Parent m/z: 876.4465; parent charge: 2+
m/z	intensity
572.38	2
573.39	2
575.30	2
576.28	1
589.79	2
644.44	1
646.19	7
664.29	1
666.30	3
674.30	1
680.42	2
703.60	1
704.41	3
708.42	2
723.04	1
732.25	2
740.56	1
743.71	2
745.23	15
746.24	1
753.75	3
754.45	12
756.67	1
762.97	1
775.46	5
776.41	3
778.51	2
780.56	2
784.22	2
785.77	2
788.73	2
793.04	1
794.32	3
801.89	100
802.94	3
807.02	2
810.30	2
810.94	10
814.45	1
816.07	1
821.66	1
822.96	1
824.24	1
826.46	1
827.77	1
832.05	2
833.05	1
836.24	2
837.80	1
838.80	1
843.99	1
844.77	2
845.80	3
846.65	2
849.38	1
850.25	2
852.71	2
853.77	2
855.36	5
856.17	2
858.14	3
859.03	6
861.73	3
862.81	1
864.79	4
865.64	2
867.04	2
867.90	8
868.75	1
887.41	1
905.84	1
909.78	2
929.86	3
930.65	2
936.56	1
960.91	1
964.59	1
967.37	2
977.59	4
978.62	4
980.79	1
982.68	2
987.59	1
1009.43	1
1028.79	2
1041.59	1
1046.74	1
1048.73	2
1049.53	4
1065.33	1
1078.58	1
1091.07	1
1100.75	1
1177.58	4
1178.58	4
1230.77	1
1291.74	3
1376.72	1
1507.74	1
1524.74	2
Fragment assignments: 704.41: y6, 977.59: b7, 1048.73: b8, 1177.58: b9
Peptide call: [TMT6plex]-TAFDEAIAELDTLN (prob. 0.70); other (prob. 0.30)

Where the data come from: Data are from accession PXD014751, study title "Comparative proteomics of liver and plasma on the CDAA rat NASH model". Species: Rattus norvegicus. Recorded for this sample: strain: Han Wistar (RjHan:WI); time: 12 weeks on diet; diet: CDAA and CSAA animals mixed in one TMT plex. The peptides result from digestion with trypsin. Tandem mass spectra were obtained on Orbitrap Fusion Lumos by means of CID fragmentation. Fragment tolerance: 0.5 m/z.